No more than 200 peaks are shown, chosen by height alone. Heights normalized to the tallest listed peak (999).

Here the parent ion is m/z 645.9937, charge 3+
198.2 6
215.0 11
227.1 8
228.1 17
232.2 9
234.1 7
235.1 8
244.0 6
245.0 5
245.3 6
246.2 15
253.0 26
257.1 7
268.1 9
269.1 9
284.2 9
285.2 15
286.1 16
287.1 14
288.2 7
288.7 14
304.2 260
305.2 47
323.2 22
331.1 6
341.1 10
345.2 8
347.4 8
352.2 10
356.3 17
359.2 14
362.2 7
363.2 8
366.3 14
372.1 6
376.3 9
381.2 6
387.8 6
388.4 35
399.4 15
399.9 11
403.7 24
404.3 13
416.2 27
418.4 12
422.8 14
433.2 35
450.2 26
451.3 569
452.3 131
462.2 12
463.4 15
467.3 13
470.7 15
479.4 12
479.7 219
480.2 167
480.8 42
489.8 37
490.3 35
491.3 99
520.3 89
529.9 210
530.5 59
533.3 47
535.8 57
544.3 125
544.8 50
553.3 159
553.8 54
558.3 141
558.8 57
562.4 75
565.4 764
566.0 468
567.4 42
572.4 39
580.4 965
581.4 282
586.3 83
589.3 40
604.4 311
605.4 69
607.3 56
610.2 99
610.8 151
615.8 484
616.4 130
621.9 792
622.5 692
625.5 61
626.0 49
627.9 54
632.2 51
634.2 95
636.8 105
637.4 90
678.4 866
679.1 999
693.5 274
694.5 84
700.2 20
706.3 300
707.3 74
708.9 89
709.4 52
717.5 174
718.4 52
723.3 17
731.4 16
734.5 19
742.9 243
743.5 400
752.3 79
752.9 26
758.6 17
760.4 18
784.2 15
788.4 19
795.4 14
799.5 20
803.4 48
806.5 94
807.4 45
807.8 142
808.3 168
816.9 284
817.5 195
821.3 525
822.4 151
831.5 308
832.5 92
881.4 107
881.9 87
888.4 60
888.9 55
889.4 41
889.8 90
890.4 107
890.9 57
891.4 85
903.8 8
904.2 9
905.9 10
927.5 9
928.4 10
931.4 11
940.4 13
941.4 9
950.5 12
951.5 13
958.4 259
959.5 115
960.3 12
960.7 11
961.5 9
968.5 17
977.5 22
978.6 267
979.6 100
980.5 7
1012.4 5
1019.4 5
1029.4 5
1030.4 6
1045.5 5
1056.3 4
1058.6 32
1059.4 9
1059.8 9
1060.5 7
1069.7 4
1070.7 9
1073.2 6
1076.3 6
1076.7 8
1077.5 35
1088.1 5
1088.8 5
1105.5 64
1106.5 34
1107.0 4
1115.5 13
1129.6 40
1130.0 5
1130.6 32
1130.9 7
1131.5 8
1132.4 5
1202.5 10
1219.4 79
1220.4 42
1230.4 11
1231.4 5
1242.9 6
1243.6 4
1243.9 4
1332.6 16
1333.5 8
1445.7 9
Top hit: [+304.2071]-WIINFHDWSEER, 0.99
PTMs: a TMTpro tag on the N-terminus
Formula: C84[13C]7H127N21[15N]2O24
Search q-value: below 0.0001
Organism: Streptomyces formicae
Measured neutral mass: 1934.959 Da
Ion assignments: 304.2 y2+, 433.2 y3+, 520.3 y4+, 706.3 y5+, 821.3 y6+, 958.4 y7+, 479.7 y7++, 1105.5 y8+, 553.3 y8++, 1219.4 y9+, 610.2 y9++, 491.3 b1+, 604.4 b2+, 717.5 b3+, 831.5 b4+, 978.6 b5+, 558.3 b6++, 615.8 b7++, 708.9 b8++, 752.3 b9++, 816.9 b10++, 881.4 b11++, 803.4 y6-H2O+, 544.3 y8-H2O++, 586.3 b2-H2O+, 743.5 b9-H2O++, 807.8 b10-H2O++, 605.4 b2+ M+1, 707.3 y5+ M+1, 718.4 b3+ M+1, 822.4 y6+ M+1, 832.5 b4+ M+1, 959.5 y7+ M+1, 979.6 b5+ M+1, 1106.5 y8+ M+1, 1220.4 y9+ M+1

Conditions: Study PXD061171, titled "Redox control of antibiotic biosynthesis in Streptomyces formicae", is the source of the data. The sample was taken from Streptomyces formicae. Sample conditions: material: whole-cell biomass; medium: SFM agar; time: 5 days growth. The sample was digested using trypsin. Spectra were acquired by CID fragmentation; the instrument was Orbitrap Eclipse. The fragment scans are low resolution (about ±0.5 m/z).